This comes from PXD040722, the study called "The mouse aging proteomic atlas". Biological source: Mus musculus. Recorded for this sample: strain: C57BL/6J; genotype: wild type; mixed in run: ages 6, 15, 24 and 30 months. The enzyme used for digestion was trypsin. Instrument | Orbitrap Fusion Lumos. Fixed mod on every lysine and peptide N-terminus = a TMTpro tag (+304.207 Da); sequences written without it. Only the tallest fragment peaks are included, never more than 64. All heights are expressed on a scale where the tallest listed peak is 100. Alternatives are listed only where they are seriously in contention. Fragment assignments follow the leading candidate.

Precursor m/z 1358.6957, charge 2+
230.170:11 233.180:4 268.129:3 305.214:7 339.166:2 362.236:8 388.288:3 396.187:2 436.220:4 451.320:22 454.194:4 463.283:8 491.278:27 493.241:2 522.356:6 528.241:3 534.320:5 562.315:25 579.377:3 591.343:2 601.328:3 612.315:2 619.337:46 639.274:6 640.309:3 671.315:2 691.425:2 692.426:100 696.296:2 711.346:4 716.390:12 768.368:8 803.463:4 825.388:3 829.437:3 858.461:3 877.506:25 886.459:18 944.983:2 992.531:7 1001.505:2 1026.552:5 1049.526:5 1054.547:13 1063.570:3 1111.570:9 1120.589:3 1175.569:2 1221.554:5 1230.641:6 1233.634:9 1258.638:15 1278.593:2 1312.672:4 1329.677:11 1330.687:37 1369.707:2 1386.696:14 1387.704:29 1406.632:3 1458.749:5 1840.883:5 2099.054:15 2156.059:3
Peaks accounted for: int. GPP[Oxidation] at 268.129, intact tag at 305.214, int. AGPP[Oxidation] at 339.166, b1+ at 362.236, int. P[Oxidation]GPAG at 396.187, int. PP[Oxidation]GPA at 436.220, y1+ at 451.320, int. PP[Oxidation]GAD at 454.194, a2+ at 463.283, b2+ at 491.278, int. PP[Oxidation]GPAG at 493.241, y2+ at 522.356, a3+ at 534.320, b3+ at 562.315, y3+ at 579.377, a4+ at 591.343, b4-H2O+ at 601.328, b4+ at 619.337, y4+ at 692.426, b5+ at 716.390, y5-NH3+ at 803.463, b6+ at 829.437, a7+ at 858.461, y6+ at 877.506, b7+ at 886.459, y7+ at 992.531, a9+ at 1026.552, y20++ at 1049.526, b9+ at 1054.547, y8+ at 1063.570, b10+ at 1111.570, y9+ at 1120.589, a11+ at 1230.641, y10+ at 1233.634, b11+ at 1258.638, y11-H2O+ at 1312.672, b12+ at 1329.677, y11+ at 1330.687, y12-H2O+ at 1369.707, b13+ at 1386.696, y12+ at 1387.704, y13+ at 1458.749
Proposed peptides:
1) GEAGPP[Oxidation]GPAGFAGPP[Oxidation]GADGQP[Oxidation]GAK, very likely, 90%
Modifications: oxidation on P6, oxidation on P15 and oxidation on P21
Calculated monoisotopic mass: 2715.3750 Da
Precursor mass error: +0.7 ppm
Matched intensity: 85%
Backbone bonds with an ion: 21 of 23
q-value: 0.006
Protein: Collagen alpha-1(I) chain (Col1a1, P11087)
Measured neutral mass: 2715.377 Da